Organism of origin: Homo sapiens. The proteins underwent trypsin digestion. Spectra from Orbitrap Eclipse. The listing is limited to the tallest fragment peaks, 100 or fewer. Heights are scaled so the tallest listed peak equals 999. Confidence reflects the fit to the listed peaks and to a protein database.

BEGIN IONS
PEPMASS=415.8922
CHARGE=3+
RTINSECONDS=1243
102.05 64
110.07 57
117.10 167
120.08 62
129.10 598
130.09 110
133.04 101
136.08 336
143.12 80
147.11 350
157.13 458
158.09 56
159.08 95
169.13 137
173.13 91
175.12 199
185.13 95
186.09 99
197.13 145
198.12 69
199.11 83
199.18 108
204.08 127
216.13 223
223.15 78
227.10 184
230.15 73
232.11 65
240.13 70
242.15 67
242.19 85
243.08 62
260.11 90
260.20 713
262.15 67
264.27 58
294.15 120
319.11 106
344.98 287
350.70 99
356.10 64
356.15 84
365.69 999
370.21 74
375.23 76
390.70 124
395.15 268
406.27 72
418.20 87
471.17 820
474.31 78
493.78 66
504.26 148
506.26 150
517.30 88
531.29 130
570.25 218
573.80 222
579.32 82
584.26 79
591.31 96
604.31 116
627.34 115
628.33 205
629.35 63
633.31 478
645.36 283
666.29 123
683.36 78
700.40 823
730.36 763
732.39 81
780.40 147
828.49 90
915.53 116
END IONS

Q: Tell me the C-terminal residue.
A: Arginine, i.e. R.

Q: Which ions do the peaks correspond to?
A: {"175.12": "y1", "375.23": "y3", "474.31": "y4", "700.40": "y6", "350.70": "y6(2+)", "828.49": "y7", "915.53": "y8", "493.78": "y9(2+)", "573.80": "y10(2+)", "260.11": "b2", "158.09": "y1-NH3", "683.36": "y6-NH3", "232.11": "a2", "102.05": "imm(E)", "133.04": "imm(C(cam))"}

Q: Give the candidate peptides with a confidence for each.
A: VC(cam)ASKPEVTVR
Chance of being right: 0.99